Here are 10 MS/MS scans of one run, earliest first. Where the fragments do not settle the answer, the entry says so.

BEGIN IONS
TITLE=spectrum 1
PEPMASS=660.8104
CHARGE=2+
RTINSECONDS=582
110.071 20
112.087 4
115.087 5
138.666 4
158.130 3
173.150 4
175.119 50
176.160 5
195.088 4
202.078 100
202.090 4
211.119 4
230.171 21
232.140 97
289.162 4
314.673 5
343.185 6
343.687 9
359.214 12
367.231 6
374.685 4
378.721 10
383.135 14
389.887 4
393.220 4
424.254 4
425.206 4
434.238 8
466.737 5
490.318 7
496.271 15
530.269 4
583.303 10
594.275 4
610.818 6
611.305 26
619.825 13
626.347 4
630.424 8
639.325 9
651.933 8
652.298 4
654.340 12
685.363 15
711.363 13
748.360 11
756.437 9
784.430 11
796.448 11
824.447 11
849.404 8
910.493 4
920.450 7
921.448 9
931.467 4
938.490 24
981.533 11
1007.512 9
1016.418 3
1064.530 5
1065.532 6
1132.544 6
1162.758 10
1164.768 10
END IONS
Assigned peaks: -
Match: unidentified

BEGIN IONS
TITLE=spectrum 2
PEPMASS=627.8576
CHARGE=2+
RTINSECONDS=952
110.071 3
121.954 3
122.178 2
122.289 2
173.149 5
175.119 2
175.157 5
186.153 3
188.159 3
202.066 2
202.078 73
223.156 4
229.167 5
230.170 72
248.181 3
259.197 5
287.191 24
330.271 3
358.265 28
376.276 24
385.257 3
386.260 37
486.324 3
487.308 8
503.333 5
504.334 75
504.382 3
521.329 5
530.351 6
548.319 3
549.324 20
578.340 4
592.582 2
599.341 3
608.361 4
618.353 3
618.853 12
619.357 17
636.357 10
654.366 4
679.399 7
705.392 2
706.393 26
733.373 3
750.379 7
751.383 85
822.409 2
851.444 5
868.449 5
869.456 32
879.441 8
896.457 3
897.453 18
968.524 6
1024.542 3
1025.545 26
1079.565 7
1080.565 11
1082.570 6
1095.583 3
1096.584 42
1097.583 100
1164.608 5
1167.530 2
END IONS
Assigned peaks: -
Match: unknown

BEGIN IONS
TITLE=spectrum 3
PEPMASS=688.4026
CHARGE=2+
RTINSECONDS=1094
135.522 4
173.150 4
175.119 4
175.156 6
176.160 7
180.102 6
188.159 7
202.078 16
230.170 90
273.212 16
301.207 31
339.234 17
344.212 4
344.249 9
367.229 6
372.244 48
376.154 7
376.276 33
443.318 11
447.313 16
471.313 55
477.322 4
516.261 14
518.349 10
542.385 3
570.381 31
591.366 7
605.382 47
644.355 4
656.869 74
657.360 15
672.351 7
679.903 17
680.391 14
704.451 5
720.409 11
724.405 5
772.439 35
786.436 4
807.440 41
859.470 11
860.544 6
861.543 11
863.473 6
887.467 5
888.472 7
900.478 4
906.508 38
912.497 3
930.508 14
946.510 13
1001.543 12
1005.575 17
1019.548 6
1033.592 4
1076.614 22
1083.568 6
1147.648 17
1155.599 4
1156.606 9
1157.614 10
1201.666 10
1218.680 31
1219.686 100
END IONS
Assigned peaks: tag ion (230.170), b(1) (344.212), y(1) (376.276), y(2) (477.322), b(3) (516.261), y(3) (591.366), a(5) (644.355), b(5) (672.351), y(4) (704.451), y(6) (860.544)
Match: [TMT6plex]-NGDGVINTK[TMT6plex] (confidence 80%)

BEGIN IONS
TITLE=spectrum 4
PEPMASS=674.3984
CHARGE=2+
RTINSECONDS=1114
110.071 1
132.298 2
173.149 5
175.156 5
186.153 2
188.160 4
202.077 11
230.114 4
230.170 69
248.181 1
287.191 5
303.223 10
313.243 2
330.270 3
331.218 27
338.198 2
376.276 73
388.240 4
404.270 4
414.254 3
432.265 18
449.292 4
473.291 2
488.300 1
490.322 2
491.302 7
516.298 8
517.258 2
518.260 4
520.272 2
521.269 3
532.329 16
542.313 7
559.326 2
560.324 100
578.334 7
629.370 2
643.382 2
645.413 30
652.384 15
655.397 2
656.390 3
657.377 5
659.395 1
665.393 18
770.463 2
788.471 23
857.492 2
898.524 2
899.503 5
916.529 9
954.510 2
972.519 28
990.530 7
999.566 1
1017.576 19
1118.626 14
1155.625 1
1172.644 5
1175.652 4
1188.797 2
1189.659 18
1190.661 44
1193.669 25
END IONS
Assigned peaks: int. TQ (230.114), tag ion (230.170), a(1) (303.223), b(1) (331.218), y(4) 2+ (338.198), y(1) (376.276), a(2) (404.270), b(2)-H2O (414.254), b(2) (432.265), y(2)-H2O (473.291), y(2) (491.302), a(3) (532.329), b(3)-H2O (542.313), b(3) (560.324), y(3) (578.334), b(4)-H2O (655.397), y(4)-H2O (657.377), p-H2O 2+ (665.393), b(5) (770.463), y(5) (788.471), b(6) (857.492), y(6)-H2O (898.524), y(6)-NH3 (899.503), y(6) (916.529), b(7)-H2O (954.510), b(7) (972.519), y(7)-H2O (999.566), y(7) (1017.576)
Match: [TMT6plex]-TTQIPSDK[TMT6plex] (confidence 98%)
Modified residues: a TMT 6/10/11-plex tag on the N-terminus and a TMT 6/10/11-plex tag on K8; Explained intensity: 65%; Backbone bonds with an ion: 7 of 7; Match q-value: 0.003; Residues whose order the peaks leave open: none

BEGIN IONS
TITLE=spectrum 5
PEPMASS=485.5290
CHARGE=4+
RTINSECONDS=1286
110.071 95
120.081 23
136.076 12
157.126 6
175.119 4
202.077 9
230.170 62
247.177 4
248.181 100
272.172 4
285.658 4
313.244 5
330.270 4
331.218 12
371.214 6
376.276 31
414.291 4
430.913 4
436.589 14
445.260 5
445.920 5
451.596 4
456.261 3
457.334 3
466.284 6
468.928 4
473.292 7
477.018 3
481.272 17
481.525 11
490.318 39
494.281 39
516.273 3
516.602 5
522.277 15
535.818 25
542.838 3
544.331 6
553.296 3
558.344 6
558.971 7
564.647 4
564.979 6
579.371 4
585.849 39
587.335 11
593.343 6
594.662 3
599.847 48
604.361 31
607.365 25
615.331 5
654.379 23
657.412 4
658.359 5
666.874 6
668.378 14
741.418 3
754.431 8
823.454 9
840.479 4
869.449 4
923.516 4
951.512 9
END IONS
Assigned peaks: -
Match: no reliable match

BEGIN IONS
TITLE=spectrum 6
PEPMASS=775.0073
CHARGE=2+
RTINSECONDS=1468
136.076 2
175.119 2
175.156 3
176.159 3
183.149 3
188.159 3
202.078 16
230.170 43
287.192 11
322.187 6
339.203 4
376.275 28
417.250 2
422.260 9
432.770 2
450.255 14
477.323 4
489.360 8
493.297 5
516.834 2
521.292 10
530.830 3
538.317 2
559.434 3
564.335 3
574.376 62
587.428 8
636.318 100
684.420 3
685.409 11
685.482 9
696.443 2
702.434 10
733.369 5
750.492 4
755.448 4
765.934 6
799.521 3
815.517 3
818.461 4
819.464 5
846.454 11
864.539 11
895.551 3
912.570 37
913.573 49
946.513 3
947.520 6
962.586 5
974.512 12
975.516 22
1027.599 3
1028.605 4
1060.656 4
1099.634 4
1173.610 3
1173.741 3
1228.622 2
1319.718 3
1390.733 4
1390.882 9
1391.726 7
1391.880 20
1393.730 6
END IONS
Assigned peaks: immonium Y (136.076), tag ion (230.170), y(1) (376.275), y(2) (489.360), b(5) 2+ (530.830), a(1) (559.434), b(1) (587.428), y(4) (685.482), b(2) (750.492), y(5) (799.521), b(3) (864.539), y(6) (962.586), b(5) (1060.656), b(6) (1173.741)
Match: [TMT6plex]-K[TMT6plex]YNPVLK[TMT6plex] (confidence 45%)

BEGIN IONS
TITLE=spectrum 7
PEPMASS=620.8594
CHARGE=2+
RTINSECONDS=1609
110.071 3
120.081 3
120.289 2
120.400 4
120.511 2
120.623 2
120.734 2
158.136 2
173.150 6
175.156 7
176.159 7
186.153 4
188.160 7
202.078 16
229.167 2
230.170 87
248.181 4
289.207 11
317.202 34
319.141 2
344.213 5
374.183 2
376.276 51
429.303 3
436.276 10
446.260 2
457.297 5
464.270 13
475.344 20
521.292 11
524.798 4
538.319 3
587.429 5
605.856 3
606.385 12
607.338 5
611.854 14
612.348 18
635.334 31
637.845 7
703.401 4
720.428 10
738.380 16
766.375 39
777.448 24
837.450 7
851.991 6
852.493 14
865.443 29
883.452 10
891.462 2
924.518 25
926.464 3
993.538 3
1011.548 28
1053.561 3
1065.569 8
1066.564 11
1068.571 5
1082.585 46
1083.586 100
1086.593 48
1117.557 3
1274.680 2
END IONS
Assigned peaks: immonium F (120.081), tag ion (230.170), a(1) (289.207), b(1) (317.202), int. FGN (319.141), y(1) (376.276), a(2) (436.276), b(2)-H2O (446.260), b(2) (464.270), y(2) (475.344), b(3) (521.292), y(3) (606.385), a(4) (607.338), p-H2O 2+ (611.854), p-NH3 2+ (612.348), b(4) (635.334), y(4)-NH3 (703.401), y(4) (720.428), a(5) (738.380), b(5) (766.375), y(5) (777.448), a(6) (837.450), b(6) (865.443), y(6) (924.518)
Match: [TMT6plex]-SFGNMVK[TMT6plex] (confidence 95%)
Modified residues: a TMT 6/10/11-plex tag on the N-terminus and a TMT 6/10/11-plex tag on K7; Explained intensity: 55%; Backbone bonds with an ion: 6 of 6; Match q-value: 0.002; Residues whose order the peaks leave open: none

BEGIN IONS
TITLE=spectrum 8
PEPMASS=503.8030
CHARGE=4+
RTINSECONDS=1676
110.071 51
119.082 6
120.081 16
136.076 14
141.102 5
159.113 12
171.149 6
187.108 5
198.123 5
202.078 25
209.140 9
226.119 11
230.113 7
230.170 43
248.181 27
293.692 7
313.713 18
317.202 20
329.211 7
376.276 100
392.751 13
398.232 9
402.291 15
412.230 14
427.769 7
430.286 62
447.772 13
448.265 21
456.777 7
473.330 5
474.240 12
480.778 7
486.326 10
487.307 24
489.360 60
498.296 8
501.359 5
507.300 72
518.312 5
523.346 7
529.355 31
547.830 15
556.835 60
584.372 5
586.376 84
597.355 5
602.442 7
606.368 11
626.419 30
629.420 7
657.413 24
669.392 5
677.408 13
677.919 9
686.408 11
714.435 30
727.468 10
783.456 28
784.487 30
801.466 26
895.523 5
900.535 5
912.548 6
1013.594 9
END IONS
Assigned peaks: -
Match: no peptide assigned

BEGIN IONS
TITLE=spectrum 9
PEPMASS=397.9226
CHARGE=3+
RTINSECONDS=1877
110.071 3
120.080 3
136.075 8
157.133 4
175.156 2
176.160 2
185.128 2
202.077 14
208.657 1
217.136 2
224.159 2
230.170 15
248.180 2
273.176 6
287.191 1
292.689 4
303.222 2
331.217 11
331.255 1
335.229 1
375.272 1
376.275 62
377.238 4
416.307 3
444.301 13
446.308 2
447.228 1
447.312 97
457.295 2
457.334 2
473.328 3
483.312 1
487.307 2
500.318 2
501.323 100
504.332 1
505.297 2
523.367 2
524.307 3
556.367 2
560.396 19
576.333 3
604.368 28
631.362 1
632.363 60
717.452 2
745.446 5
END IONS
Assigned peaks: int. LA-CO (157.133), int. LA (185.128), y(2) 2+ (224.159), tag ion (230.170), a(1) (303.222), b(1) (331.217), y(1) (376.275), a(2) (416.307), b(2) (444.301), y(2) (447.312), a(3) (473.328), b(3)-H2O (483.312), b(3) (501.323), y(3) (560.396), a(4) (604.368), b(4) (632.363), a(5) (717.452), b(5) (745.446)
Match: [TMT6plex]-TLGMLAK[TMT6plex] (confidence 99%)
Modified residues: a TMT 6/10/11-plex tag on the N-terminus and a TMT 6/10/11-plex tag on K7; Explained intensity: 84%; Backbone bonds with an ion: 6 of 6; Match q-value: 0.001; Residues whose order the peaks leave open: none

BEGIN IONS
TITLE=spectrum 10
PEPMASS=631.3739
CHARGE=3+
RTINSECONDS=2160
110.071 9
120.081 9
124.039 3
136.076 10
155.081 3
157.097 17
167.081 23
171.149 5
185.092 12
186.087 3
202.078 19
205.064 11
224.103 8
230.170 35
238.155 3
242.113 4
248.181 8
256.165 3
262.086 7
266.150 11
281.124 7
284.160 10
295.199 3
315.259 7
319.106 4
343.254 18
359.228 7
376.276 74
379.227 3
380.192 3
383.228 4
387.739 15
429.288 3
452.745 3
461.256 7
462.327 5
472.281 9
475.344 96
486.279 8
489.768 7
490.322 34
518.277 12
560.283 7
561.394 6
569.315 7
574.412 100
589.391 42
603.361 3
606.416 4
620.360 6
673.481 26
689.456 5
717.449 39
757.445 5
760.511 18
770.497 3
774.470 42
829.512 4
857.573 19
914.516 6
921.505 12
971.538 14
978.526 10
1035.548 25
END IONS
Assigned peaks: immonium F (120.081), int. GP (155.081), int. PS-CO (157.097), int. PS-H2O (167.081), int. PS (185.092), int. QG (186.087), int. GM[Oxidation] (205.064), int. GPS-H2O (224.103), tag ion (230.170), int. GPS (242.113), int. GM[Oxidation]G (262.086), int. PSV-H2O (266.150), int. PSV (284.160), a(1) (315.259), int. GM[Oxidation]GG (319.106), b(1) (343.254), y(1) (376.276), int. PSVV (383.228), y(6) 2+ (429.288), a(2) (462.327), y(2) (475.344), b(2) (490.322), a(3) (561.394), y(3) (574.412), b(3) (589.391), y(4) (673.481), a(4) (689.456), b(4) (717.449), b(5)-NH3 (757.445), y(5) (760.511), b(5) (774.470), y(6) (857.573), b(6) (921.505), b(7) (978.526), b(8) (1035.548)
Match: [TMT6plex]-LFVQGM[Oxidation]GGPSVVVK[TMT6plex] (confidence 99%)
Modified residues: a TMT 6/10/11-plex tag on the N-terminus, oxidation on M6 and a TMT 6/10/11-plex tag on K14; Explained intensity: 79%; Backbone bonds with an ion: 13 of 13; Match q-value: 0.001; Protein match: DUF4270 family protein (EU348_14990, A0A411DQ15); Residues whose order the peaks leave open: none

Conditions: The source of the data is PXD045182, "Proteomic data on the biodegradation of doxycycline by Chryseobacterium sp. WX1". The sample comes from Chryseobacterium sp. P567. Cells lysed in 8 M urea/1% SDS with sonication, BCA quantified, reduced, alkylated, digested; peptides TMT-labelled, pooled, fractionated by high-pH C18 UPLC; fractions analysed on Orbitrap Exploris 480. The sample: strain: WX1; material: cells; time: 24 h; medium: doxycycline degradation medium. For digestion, trypsin was used. Instrument: Orbitrap Exploris 480, HCD.